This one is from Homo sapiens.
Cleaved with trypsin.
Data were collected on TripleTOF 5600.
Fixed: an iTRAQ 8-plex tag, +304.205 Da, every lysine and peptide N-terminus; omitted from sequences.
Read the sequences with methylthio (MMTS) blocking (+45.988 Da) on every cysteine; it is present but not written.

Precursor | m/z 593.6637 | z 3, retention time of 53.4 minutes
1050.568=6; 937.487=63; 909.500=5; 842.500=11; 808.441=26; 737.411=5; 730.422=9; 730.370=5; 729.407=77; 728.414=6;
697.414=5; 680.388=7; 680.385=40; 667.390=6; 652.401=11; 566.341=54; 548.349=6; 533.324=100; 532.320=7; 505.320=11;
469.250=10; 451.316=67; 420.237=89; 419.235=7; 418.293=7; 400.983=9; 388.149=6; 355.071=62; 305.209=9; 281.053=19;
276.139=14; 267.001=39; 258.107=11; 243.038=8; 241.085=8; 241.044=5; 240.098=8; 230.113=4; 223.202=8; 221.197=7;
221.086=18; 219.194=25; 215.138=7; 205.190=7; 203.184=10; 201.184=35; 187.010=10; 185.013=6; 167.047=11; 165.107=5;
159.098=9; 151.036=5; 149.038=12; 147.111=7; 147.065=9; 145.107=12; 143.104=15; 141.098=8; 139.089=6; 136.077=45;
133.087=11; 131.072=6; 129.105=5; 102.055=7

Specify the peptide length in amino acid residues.
The peptide has 9 residues.

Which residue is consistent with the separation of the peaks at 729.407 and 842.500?
gap=113.093; residue=leucine or isoleucine (L/I); residue mass=113.084

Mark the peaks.
451.316: y1 +K | 566.341: y2 +D | 729.407: y3 +Y | 842.500: y4 +I | 420.237: b1 +D | 533.324: b2 +I | 680.388: b3 +F | 808.441: b4 +Q | 937.487: b5 +E | 1050.568: b6 +I | 505.320: a2 | 652.401: a3 | 230.113: QE-CO internal | 240.098: QE-H2O internal | 258.107: QE internal | 102.055: immonium E | 136.077: immonium Y | 305.209: tag ion

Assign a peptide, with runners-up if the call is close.
DIFQEIYDK (almost certain, 99%)

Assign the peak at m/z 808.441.
The annotation at m/z 808.441 is b4, which stands for the first 4 residues (DIFQ), charge 1+.

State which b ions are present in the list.
b1, b2, b3, b4, b5 and b6.

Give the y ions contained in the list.
y1, y2, y3 and y4.

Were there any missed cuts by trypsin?
Count: 0.